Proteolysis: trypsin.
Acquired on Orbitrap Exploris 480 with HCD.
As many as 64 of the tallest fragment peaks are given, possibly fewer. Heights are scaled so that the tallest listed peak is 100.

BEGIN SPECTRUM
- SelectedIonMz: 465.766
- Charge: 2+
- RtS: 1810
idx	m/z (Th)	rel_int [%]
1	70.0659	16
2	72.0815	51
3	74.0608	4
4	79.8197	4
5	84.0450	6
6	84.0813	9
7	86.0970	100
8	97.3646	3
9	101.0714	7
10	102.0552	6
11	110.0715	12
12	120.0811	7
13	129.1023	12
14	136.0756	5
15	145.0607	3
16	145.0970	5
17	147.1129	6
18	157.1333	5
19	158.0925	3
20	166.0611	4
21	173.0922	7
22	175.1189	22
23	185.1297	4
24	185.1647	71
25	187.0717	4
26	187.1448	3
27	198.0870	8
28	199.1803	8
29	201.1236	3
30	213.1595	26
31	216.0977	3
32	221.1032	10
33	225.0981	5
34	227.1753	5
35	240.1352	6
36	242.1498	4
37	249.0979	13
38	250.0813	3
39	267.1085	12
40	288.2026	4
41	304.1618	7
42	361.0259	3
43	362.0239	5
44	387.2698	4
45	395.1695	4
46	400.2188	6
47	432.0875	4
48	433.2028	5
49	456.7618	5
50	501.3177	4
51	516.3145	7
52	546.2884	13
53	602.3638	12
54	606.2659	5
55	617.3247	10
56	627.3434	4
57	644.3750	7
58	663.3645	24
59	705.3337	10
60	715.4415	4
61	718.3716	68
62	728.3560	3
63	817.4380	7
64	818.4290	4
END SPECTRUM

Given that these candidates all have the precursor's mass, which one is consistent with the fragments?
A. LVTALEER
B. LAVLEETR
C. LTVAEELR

A, namely LVTALEER. Matched ions (b and y): 8 for A, 3 for B and 5 for C.

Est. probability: 0.99
Matched peaks:
mz,ion
72.08,imm. V
74.06,imm. T
84.05,imm. E-H2O
86.10,imm. L/I
102.06,imm. E
145.10,int TA-CO
157.13,int AL-CO
158.09,y1-NH3
173.09,int TA
175.12,y1
185.13,int AL
185.16,a2
201.12,int VT
213.16,b2
304.16,y2
400.22,y7-H2O 2+
433.20,y3
456.76,parent-H2O 2+
546.29,y4
617.32,y5
718.37,y6
817.44,y7